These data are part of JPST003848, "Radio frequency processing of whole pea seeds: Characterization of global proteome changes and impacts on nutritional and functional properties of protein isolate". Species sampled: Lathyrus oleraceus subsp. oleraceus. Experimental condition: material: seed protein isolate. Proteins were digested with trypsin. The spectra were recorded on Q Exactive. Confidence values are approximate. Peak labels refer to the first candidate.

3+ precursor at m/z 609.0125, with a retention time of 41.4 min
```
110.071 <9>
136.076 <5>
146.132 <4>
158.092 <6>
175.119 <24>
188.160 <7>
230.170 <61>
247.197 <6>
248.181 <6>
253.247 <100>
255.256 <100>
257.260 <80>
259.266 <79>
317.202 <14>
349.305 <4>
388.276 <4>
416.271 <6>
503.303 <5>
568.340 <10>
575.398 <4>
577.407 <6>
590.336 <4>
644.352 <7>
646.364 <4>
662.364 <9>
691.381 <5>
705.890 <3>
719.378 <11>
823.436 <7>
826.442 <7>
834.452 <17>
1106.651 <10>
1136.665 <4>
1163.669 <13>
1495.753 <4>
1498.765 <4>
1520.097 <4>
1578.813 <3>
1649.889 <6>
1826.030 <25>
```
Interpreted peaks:
230.170  tag ion
175.119  y1
317.202  b1
1163.669  b7
719.378  b5
1106.651  y7
662.364  y5
158.092  y1-NH3
416.271  b2
691.381  a5
503.303  b3
388.276  a2
590.336  b4
Likeliest peptide: [TMT6plex]-SVSSESK[TMT6plex]P[Oxidation]FNLR
Posterior probability: 0.70
Runners-up: none found